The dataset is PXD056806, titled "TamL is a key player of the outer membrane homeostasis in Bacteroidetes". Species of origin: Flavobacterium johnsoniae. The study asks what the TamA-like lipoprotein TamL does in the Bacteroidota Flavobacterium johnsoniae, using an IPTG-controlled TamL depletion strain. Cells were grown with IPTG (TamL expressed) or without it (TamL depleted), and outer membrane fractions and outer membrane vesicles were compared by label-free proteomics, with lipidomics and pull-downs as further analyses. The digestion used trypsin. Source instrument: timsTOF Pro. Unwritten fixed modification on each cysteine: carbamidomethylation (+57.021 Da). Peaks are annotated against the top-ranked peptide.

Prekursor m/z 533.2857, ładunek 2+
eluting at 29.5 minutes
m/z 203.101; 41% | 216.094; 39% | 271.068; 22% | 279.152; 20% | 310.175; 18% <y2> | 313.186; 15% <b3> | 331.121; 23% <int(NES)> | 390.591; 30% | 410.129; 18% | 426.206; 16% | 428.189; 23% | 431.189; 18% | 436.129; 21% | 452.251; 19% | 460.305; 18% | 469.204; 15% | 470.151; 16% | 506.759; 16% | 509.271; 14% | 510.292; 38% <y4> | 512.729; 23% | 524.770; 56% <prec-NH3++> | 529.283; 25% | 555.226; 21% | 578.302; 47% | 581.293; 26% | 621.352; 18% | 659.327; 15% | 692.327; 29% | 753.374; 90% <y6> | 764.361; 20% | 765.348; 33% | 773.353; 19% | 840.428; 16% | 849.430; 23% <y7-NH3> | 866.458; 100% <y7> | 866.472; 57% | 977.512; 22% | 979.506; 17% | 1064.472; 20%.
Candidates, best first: {"AQLNESLYK": 0.98}
Elemental formula: C47H76N12O16
Calculated monoisotopic mass: 1064.5502 Da
Explained intensity: 32%
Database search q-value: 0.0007
Order not fixed by the main ion series: A1-Q2, N4-E5, S6-L7, Y8-K9